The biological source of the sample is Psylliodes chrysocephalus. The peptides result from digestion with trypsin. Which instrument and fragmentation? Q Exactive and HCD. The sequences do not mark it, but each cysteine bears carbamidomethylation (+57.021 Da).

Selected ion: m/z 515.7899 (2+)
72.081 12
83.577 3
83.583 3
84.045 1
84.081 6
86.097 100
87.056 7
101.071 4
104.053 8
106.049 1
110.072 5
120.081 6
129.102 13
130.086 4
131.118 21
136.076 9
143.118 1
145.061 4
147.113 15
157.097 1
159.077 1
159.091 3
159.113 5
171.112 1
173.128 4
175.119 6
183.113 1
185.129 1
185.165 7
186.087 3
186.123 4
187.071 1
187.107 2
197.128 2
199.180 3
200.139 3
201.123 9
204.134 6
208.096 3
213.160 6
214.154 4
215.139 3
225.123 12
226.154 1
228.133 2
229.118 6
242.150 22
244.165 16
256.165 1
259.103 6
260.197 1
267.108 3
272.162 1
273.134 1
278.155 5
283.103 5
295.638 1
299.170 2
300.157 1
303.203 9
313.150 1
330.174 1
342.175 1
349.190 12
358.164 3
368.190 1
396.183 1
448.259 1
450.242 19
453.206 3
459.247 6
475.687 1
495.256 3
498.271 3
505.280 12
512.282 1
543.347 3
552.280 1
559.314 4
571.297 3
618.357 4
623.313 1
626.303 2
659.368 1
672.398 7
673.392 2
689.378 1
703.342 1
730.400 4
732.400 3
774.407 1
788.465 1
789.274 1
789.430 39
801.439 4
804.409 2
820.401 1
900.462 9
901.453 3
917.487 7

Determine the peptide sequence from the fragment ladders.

Precursor record: m/z 515.7899 | charge 2+ | neutral mass 1029.565 Da.

The y series is read from the C-terminus and starts from water plus a proton (19.018):
y1 147.113: +128.095 = K
y2 278.155: +131.042 = M
y3 349.190: +71.035 = A
y4 448.259: +99.069 = V
y5 505.280: +57.021 = G
y7 732.400: +227.120 = a gap, perhaps A + R, or L/I + N, or Q + V
y8 789.430: +57.030 = G
y9 917.487: +128.057 = Q
From the final y ion to the full peptide (MH+): 113.09 = L/I

b series, N-terminal end first, starting from the mass of a proton (1.007):
b2 242.150: +241.143 = a gap, perhaps L/I + Q
b3 299.170: +57.020 = G

Putting the steps together: LQG{227.120}GVAMK. This is not a full sequence. Read L as L or I.

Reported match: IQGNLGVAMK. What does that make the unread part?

The gap of 227.120 is NL, calculated 227.127.
Its calculated mass is 1029.564 Da, and the precursor gives 1029.565.

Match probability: 99%
Explained peaks: immonium L/I 86.097 | y8+ 789.430 | b2+ 242.150 | y1+ 147.113 | y1-H2O+ 129.102 | immonium V 72.081 | y5+ 505.280 | y3+ 349.190 | b2-NH3+ 225.123 | y9-NH3+ 900.462 | immonium M 104.053 | y9+ 917.487 | immonium N 87.056 | immonium K-NH3 84.081 | y9++ 459.247 | y2+ 278.155 | a2+ 214.154 | y1-NH3+ 130.086 | immonium Q 101.071 | y7+ 732.400 | int(QG) 186.087 | int(NL-CO) 200.139 | b3+ 299.170 | int(NL) 228.133 | int(GV) 157.097 | int(LG) 171.112 | int(LG-CO) 143.118 | b4-NH3+ 396.183 | immonium Q-NH3 84.045 | y4+ 448.259 | int(GNLG) 342.175